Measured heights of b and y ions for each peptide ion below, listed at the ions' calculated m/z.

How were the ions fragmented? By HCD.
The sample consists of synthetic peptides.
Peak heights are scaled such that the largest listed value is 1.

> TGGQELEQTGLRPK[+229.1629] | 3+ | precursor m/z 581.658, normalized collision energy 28
m_z:159.076, rel_int:0.110, annotation:b2 | m_z:216.098, rel_int:0.060, annotation:b3 | m_z:344.156, rel_int:0.160, annotation:b4 | m_z:376.276, rel_int:0.070, annotation:y1 | m_z:400.271, rel_int:0.110, annotation:y5(2+) | m_z:450.795, rel_int:0.120, annotation:y6(2+)
m_z:473.199, rel_int:0.070, annotation:b5 | m_z:473.328, rel_int:0.040, annotation:y2 | m_z:514.824, rel_int:0.270, annotation:y7(2+) | m_z:579.346, rel_int:0.760, annotation:y8(2+) | m_z:586.283, rel_int:0.040, annotation:b6 | m_z:635.888, rel_int:0.860, annotation:y9(2+)
m_z:700.409, rel_int:1.000, annotation:y10(2+) | m_z:764.438, rel_int:0.100, annotation:y11(2+) | m_z:792.949, rel_int:0.260, annotation:y12(2+) | m_z:821.460, rel_int:0.120, annotation:y13(2+)

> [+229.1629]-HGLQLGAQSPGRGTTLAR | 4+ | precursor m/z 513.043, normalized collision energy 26
m_z:175.119, rel_int:0.040, annotation:y1 | m_z:212.629, rel_int:0.010, annotation:b2(2+) | m_z:269.171, rel_int:0.050, annotation:b3(2+) | m_z:333.200, rel_int:0.630, annotation:b4(2+) | m_z:367.229, rel_int:0.060, annotation:b1 | m_z:389.742, rel_int:0.120, annotation:b5(2+)
m_z:418.253, rel_int:0.110, annotation:b6(2+) | m_z:424.251, rel_int:0.080, annotation:b2 | m_z:453.772, rel_int:0.040, annotation:b7(2+) | m_z:462.260, rel_int:0.040, annotation:y14(3+) | m_z:464.770, rel_int:0.090, annotation:y9(2+) | m_z:504.946, rel_int:0.020, annotation:y15(3+)
m_z:508.286, rel_int:0.180, annotation:y10(2+) | m_z:517.801, rel_int:0.030, annotation:b8(2+) | m_z:537.335, rel_int:0.210, annotation:b3 | m_z:561.317, rel_int:0.020, annotation:b9(2+) | m_z:572.315, rel_int:0.170, annotation:y11(2+) | m_z:607.834, rel_int:0.160, annotation:y12(2+)
m_z:618.357, rel_int:0.010, annotation:y6 | m_z:636.344, rel_int:1.000, annotation:y13(2+) | m_z:665.393, rel_int:0.150, annotation:b4 | m_z:692.886, rel_int:0.490, annotation:y14(2+) | m_z:756.916, rel_int:0.110, annotation:y15(2+) | m_z:778.477, rel_int:0.020, annotation:b5

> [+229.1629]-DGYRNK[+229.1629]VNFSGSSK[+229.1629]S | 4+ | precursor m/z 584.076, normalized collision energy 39
m_z:106.050, rel_int:0.111, annotation:y1 | m_z:345.197, rel_int:0.889, annotation:b1 | m_z:361.195, rel_int:0.222, annotation:b4(2+) | m_z:398.233, rel_int:0.111, annotation:b6(3+) | m_z:402.219, rel_int:0.222, annotation:b2 | m_z:463.308, rel_int:0.556, annotation:y2
m_z:469.270, rel_int:0.556, annotation:b8(3+) | m_z:518.293, rel_int:0.222, annotation:b9(3+) | m_z:538.307, rel_int:0.444, annotation:y11(3+) | m_z:547.303, rel_int:0.333, annotation:b10(3+) | m_z:550.340, rel_int:0.667, annotation:y3 | m_z:565.282, rel_int:0.333, annotation:b3
m_z:566.311, rel_int:0.333, annotation:b11(3+) | m_z:595.321, rel_int:0.222, annotation:b12(3+) | m_z:637.372, rel_int:0.556, annotation:y4 | m_z:646.380, rel_int:0.222, annotation:b7(2+) | m_z:663.702, rel_int:0.667, annotation:y14(3+) | m_z:694.393, rel_int:1.000, annotation:y5
m_z:703.401, rel_int:0.333, annotation:b8(2+) | m_z:721.383, rel_int:0.444, annotation:b4 | m_z:781.425, rel_int:0.778, annotation:y6 | m_z:806.957, rel_int:0.111, annotation:y11(2+) | m_z:848.962, rel_int:0.111, annotation:b11(2+) | m_z:928.494, rel_int:0.333, annotation:y7
m_z:935.994, rel_int:0.222, annotation:b13(2+) | m_z:1042.537, rel_int:0.111, annotation:y8

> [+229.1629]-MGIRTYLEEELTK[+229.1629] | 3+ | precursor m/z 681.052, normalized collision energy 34
m_z:344.212, rel_int:0.230, annotation:b4(2+) | m_z:361.211, rel_int:0.120, annotation:b1 | m_z:376.276, rel_int:0.680, annotation:y1 | m_z:394.736, rel_int:0.090, annotation:b5(2+) | m_z:418.232, rel_int:0.040, annotation:b2 | m_z:476.268, rel_int:0.100, annotation:b6(2+)
m_z:477.323, rel_int:1.000, annotation:y2 | m_z:531.316, rel_int:0.080, annotation:b3 | m_z:532.810, rel_int:0.140, annotation:b7(2+) | m_z:590.407, rel_int:0.580, annotation:y3 | m_z:597.331, rel_int:0.630, annotation:b8(2+) | m_z:661.852, rel_int:0.590, annotation:b9(2+)
m_z:719.450, rel_int:0.430, annotation:y4 | m_z:726.374, rel_int:0.890, annotation:b10(2+) | m_z:782.916, rel_int:0.290, annotation:b11(2+) | m_z:833.440, rel_int:0.180, annotation:b12(2+) | m_z:840.972, rel_int:0.240, annotation:y12(2+) | m_z:848.493, rel_int:0.350, annotation:y5
m_z:977.535, rel_int:0.180, annotation:y6

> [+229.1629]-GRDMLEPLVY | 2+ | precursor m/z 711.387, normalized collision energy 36
m_z:182.081, rel_int:0.080, annotation:y1 | m_z:281.150, rel_int:0.070, annotation:y2 | m_z:401.726, rel_int:0.080, annotation:b5(2+) | m_z:443.293, rel_int:0.020, annotation:b2 | m_z:466.247, rel_int:0.430, annotation:b6(2+) | m_z:491.286, rel_int:0.030, annotation:y4
m_z:514.773, rel_int:1.000, annotation:b7(2+) | m_z:558.320, rel_int:0.070, annotation:b3 | m_z:571.315, rel_int:0.600, annotation:b8(2+) | m_z:620.850, rel_int:0.140, annotation:b9(2+) | m_z:689.360, rel_int:0.030, annotation:b4 | m_z:802.444, rel_int:0.060, annotation:b5
m_z:931.487, rel_int:0.310, annotation:b6 | m_z:1028.540, rel_int:0.030, annotation:b7 | m_z:1141.624, rel_int:0.180, annotation:b8 | m_z:1240.692, rel_int:0.020, annotation:b9

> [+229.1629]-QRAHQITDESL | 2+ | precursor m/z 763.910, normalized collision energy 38
m_z:110.071, rel_int:0.030, annotation:imm(H) | m_z:132.102, rel_int:0.030, annotation:y1 | m_z:219.134, rel_int:0.060, annotation:y2 | m_z:358.229, rel_int:0.030, annotation:b1 | m_z:425.746, rel_int:0.450, annotation:b5(2+) | m_z:482.288, rel_int:0.170, annotation:b6(2+)
m_z:514.330, rel_int:0.060, annotation:b2 | m_z:532.812, rel_int:0.110, annotation:b7(2+) | m_z:564.251, rel_int:0.030, annotation:y5 | m_z:585.367, rel_int:0.050, annotation:b3 | m_z:590.325, rel_int:1.000, annotation:b8(2+) | m_z:654.847, rel_int:0.290, annotation:b9(2+)
m_z:698.363, rel_int:0.150, annotation:b10(2+) | m_z:722.426, rel_int:0.090, annotation:b4 | m_z:850.484, rel_int:0.060, annotation:b5 | m_z:1179.643, rel_int:0.040, annotation:b8

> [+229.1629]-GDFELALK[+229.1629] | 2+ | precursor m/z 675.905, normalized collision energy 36
m_z:287.192, rel_int:0.520, annotation:b1 | m_z:376.276, rel_int:1.000, annotation:y1 | m_z:402.219, rel_int:0.880, annotation:b2 | m_z:489.360, rel_int:0.360, annotation:y2 | m_z:549.287, rel_int:0.210, annotation:b3 | m_z:560.397, rel_int:0.550, annotation:y3
m_z:673.481, rel_int:0.440, annotation:y4 | m_z:678.330, rel_int:0.960, annotation:b4 | m_z:791.414, rel_int:0.700, annotation:b5 | m_z:802.524, rel_int:0.170, annotation:y5 | m_z:862.451, rel_int:0.850, annotation:b6 | m_z:975.535, rel_int:0.450, annotation:b7
m_z:1064.619, rel_int:0.120, annotation:y7

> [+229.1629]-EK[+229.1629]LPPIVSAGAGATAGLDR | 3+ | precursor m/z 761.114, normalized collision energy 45
m_z:175.119, rel_int:0.560, annotation:y1 | m_z:290.146, rel_int:0.050, annotation:y2 | m_z:358.739, rel_int:0.600, annotation:b2(2+) | m_z:403.230, rel_int:0.020, annotation:y3 | m_z:415.281, rel_int:1.000, annotation:b3(2+) | m_z:460.251, rel_int:0.080, annotation:y4
m_z:463.807, rel_int:0.820, annotation:b4(2+) | m_z:512.334, rel_int:0.110, annotation:b5(2+) | m_z:568.876, rel_int:0.250, annotation:b6(2+) | m_z:618.410, rel_int:0.070, annotation:b7(2+) | m_z:632.336, rel_int:0.070, annotation:y6 | m_z:661.926, rel_int:0.030, annotation:b8(2+)
m_z:697.445, rel_int:0.030, annotation:b9(2+) | m_z:703.373, rel_int:0.050, annotation:y7 | m_z:716.471, rel_int:0.350, annotation:b2 | m_z:725.955, rel_int:0.030, annotation:b10(2+) | m_z:760.395, rel_int:0.130, annotation:y8 | m_z:829.555, rel_int:0.190, annotation:b3
m_z:831.432, rel_int:0.060, annotation:y9 | m_z:888.453, rel_int:0.170, annotation:y10 | m_z:926.608, rel_int:0.020, annotation:b4 | m_z:959.490, rel_int:0.090, annotation:y11 | m_z:1046.522, rel_int:0.200, annotation:y12 | m_z:1136.744, rel_int:0.020, annotation:b6
m_z:1145.591, rel_int:0.110, annotation:y13 | m_z:1258.675, rel_int:0.030, annotation:y14 | m_z:1355.728, rel_int:0.040, annotation:y15 | m_z:1452.781, rel_int:0.050, annotation:y16

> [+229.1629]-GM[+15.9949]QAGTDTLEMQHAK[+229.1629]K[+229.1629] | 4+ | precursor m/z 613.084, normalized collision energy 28
m_z:314.548, rel_int:0.070, annotation:y4(3+) | m_z:367.270, rel_int:0.120, annotation:y2(2+) | m_z:376.276, rel_int:0.230, annotation:y1 | m_z:400.914, rel_int:0.170, annotation:y6(3+) | m_z:402.789, rel_int:0.420, annotation:y3(2+) | m_z:434.227, rel_int:0.080, annotation:b2
m_z:443.929, rel_int:0.150, annotation:y7(3+) | m_z:471.318, rel_int:0.650, annotation:y4(2+) | m_z:481.623, rel_int:0.090, annotation:y8(3+) | m_z:515.306, rel_int:0.190, annotation:y9(3+) | m_z:535.348, rel_int:0.560, annotation:y5(2+) | m_z:553.648, rel_int:0.100, annotation:y10(3+)
m_z:562.286, rel_int:0.240, annotation:b3 | m_z:587.331, rel_int:0.110, annotation:y11(3+) | m_z:600.868, rel_int:0.810, annotation:y6(2+) | m_z:606.338, rel_int:0.110, annotation:y12(3+) | m_z:633.323, rel_int:0.180, annotation:b4 | m_z:665.389, rel_int:1.000, annotation:y7(2+)
m_z:690.344, rel_int:0.180, annotation:b5 | m_z:721.931, rel_int:0.420, annotation:y8(2+) | m_z:772.455, rel_int:0.140, annotation:y9(2+) | m_z:791.392, rel_int:0.080, annotation:b6 | m_z:823.379, rel_int:0.050, annotation:b13(2+) | m_z:829.969, rel_int:0.190, annotation:y10(2+)
m_z:880.492, rel_int:0.070, annotation:y11(2+) | m_z:906.419, rel_int:0.120, annotation:b7 | m_z:909.003, rel_int:0.220, annotation:y12(2+) | m_z:1007.467, rel_int:0.100, annotation:b8 | m_z:1120.551, rel_int:0.040, annotation:b9

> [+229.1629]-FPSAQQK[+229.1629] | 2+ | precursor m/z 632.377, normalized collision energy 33
m_z:376.276, rel_int:0.210, annotation:y1 | m_z:377.239, rel_int:1.000, annotation:b1 | m_z:444.261, rel_int:0.120, annotation:y6(2+) | m_z:474.291, rel_int:0.030, annotation:b2 | m_z:504.334, rel_int:0.130, annotation:y2 | m_z:561.323, rel_int:0.050, annotation:b3
m_z:632.393, rel_int:0.120, annotation:y3 | m_z:703.430, rel_int:0.050, annotation:y4 | m_z:760.419, rel_int:0.050, annotation:b5 | m_z:790.462, rel_int:0.050, annotation:y5 | m_z:887.515, rel_int:0.500, annotation:y6

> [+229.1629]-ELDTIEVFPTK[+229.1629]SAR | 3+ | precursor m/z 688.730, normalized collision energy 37
m_z:175.119, rel_int:0.220, annotation:y1 | m_z:246.156, rel_int:0.030, annotation:y2 | m_z:333.188, rel_int:0.050, annotation:y3 | m_z:345.727, rel_int:0.020, annotation:y4(2+) | m_z:359.213, rel_int:0.230, annotation:b1 | m_z:444.777, rel_int:0.310, annotation:y6(2+)
m_z:472.297, rel_int:0.090, annotation:b2 | m_z:518.311, rel_int:0.210, annotation:y7(2+) | m_z:567.845, rel_int:0.300, annotation:y8(2+) | m_z:587.324, rel_int:0.500, annotation:b3 | m_z:632.367, rel_int:0.090, annotation:y9(2+) | m_z:688.371, rel_int:1.000, annotation:b4
m_z:688.909, rel_int:0.190, annotation:y10(2+) | m_z:690.446, rel_int:0.020, annotation:y4 | m_z:739.432, rel_int:0.280, annotation:y11(2+) | m_z:791.494, rel_int:0.050, annotation:y5 | m_z:796.946, rel_int:0.080, annotation:y12(2+) | m_z:801.456, rel_int:0.350, annotation:b5
m_z:853.488, rel_int:0.150, annotation:y13(2+) | m_z:866.500, rel_int:0.030, annotation:b11(2+) | m_z:888.546, rel_int:0.690, annotation:y6 | m_z:910.016, rel_int:0.050, annotation:b12(2+) | m_z:930.498, rel_int:0.730, annotation:b6 | m_z:945.535, rel_int:0.150, annotation:b13(2+)
m_z:1029.567, rel_int:0.280, annotation:b7 | m_z:1035.615, rel_int:0.310, annotation:y7 | m_z:1134.683, rel_int:0.140, annotation:y8 | m_z:1176.635, rel_int:0.080, annotation:b8 | m_z:1263.726, rel_int:0.180, annotation:y9 | m_z:1376.810, rel_int:0.040, annotation:y10
m_z:1477.858, rel_int:0.020, annotation:y11 | m_z:1592.885, rel_int:0.020, annotation:y12

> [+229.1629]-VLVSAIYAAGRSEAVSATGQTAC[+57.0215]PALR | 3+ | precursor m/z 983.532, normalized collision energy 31
m_z:175.119, rel_int:0.300, annotation:y1 | m_z:329.239, rel_int:0.470, annotation:b1 | m_z:442.323, rel_int:0.330, annotation:b2 | m_z:456.293, rel_int:0.090, annotation:y4 | m_z:541.391, rel_int:0.290, annotation:b3 | m_z:616.324, rel_int:0.050, annotation:y5
m_z:628.423, rel_int:0.100, annotation:b4 | m_z:665.906, rel_int:0.150, annotation:b11(2+) | m_z:687.361, rel_int:0.080, annotation:y6 | m_z:773.943, rel_int:0.310, annotation:b13(2+) | m_z:788.408, rel_int:0.050, annotation:y7 | m_z:809.462, rel_int:0.090, annotation:b14(2+)
m_z:812.544, rel_int:0.170, annotation:b6 | m_z:858.996, rel_int:0.210, annotation:b15(2+) | m_z:902.512, rel_int:0.120, annotation:b16(2+) | m_z:916.467, rel_int:0.160, annotation:y8 | m_z:938.031, rel_int:0.130, annotation:b17(2+) | m_z:973.488, rel_int:0.230, annotation:y9
m_z:975.608, rel_int:0.060, annotation:b7 | m_z:987.495, rel_int:0.130, annotation:y20(2+) | m_z:988.554, rel_int:0.180, annotation:b18(2+) | m_z:1069.026, rel_int:0.190, annotation:y21(2+) | m_z:1074.536, rel_int:0.150, annotation:y10 | m_z:1081.094, rel_int:0.110, annotation:b20(2+)
m_z:1117.682, rel_int:0.090, annotation:b9 | m_z:1125.568, rel_int:0.150, annotation:y22(2+) | m_z:1131.618, rel_int:0.080, annotation:b21(2+) | m_z:1145.573, rel_int:0.090, annotation:y11 | m_z:1167.137, rel_int:0.130, annotation:b22(2+) | m_z:1204.603, rel_int:0.720, annotation:y24(2+)
m_z:1232.605, rel_int:0.250, annotation:y12 | m_z:1247.152, rel_int:0.240, annotation:b23(2+) | m_z:1254.137, rel_int:0.520, annotation:y25(2+) | m_z:1310.679, rel_int:1.000, annotation:y26(2+) | m_z:1331.674, rel_int:0.180, annotation:y13 | m_z:1387.739, rel_int:0.160, annotation:b26(2+)
m_z:1402.711, rel_int:0.180, annotation:y14

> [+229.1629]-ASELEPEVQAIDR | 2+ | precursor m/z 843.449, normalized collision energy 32
m_z:175.119, rel_int:0.660, annotation:y1 | m_z:290.146, rel_int:0.040, annotation:y2 | m_z:301.207, rel_int:0.290, annotation:b1 | m_z:388.239, rel_int:0.120, annotation:b2 | m_z:403.230, rel_int:0.030, annotation:y3 | m_z:474.267, rel_int:0.060, annotation:y4
m_z:517.282, rel_int:0.420, annotation:b3 | m_z:630.366, rel_int:0.280, annotation:b4 | m_z:701.394, rel_int:0.220, annotation:y6 | m_z:759.409, rel_int:1.000, annotation:b5 | m_z:830.437, rel_int:0.020, annotation:y7 | m_z:856.461, rel_int:0.030, annotation:b6
m_z:927.489, rel_int:0.780, annotation:y8 | m_z:985.504, rel_int:0.300, annotation:b7 | m_z:1056.532, rel_int:0.200, annotation:y9 | m_z:1084.572, rel_int:0.160, annotation:b8 | m_z:1169.616, rel_int:0.240, annotation:y10 | m_z:1212.631, rel_int:0.090, annotation:b9
m_z:1283.668, rel_int:0.070, annotation:b10 | m_z:1298.659, rel_int:0.080, annotation:y11 | m_z:1385.691, rel_int:0.280, annotation:y12 | m_z:1396.752, rel_int:0.030, annotation:b11 | m_z:1511.779, rel_int:0.250, annotation:b12